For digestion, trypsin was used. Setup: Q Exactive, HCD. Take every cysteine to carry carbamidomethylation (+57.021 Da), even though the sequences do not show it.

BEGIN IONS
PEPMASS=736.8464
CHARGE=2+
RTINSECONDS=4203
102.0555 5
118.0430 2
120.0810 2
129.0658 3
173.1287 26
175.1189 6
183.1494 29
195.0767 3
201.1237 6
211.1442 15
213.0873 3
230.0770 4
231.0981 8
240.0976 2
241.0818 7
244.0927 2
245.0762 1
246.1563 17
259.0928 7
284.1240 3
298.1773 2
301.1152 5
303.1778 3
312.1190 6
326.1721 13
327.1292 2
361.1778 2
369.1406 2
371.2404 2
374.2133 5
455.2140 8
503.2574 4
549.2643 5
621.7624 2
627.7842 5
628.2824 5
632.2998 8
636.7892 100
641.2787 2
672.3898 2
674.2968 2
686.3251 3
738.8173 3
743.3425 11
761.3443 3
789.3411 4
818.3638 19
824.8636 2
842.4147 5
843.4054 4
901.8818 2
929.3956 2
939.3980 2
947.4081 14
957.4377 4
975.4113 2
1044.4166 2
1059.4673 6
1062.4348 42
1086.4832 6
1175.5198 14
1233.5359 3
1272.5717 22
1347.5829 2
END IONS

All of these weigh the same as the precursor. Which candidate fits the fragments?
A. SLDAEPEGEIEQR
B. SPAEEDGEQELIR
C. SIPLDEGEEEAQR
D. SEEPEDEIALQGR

Option C. Matching the b and y ions to the spectrum gives 5 for A, 1 for B, 14 for C and 1 for D.

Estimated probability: 0.99
What each peak is: 102.0555 is imm. E; 173.1287 is a2; 175.1189 is y1; 183.1494 is internal-IP-CO; 201.1237 is b2; 211.1442 is internal-IP; 231.0981 is internal-EE-CO; 241.0818 is internal-EE-H2O; 245.0762 is internal-DE; 259.0928 is internal-EE; 298.1773 is b3; 303.1778 is y2; 326.1721 is internal-PLD; 374.2133 is y3; 455.2140 is internal-PLDE; 503.2574 is y4; 627.7842 is y11-H2O++; 628.2824 is y11-NH3++; 632.2998 is y5; 636.7892 is y11++; 641.2787 is internal-PLDEGE; 761.3443 is y6; 818.3638 is y7; 929.3956 is y8-H2O; 947.4081 is y8; 1044.4166 is y9-H2O; 1062.4348 is y9; 1175.5198 is y10; 1272.5717 is y11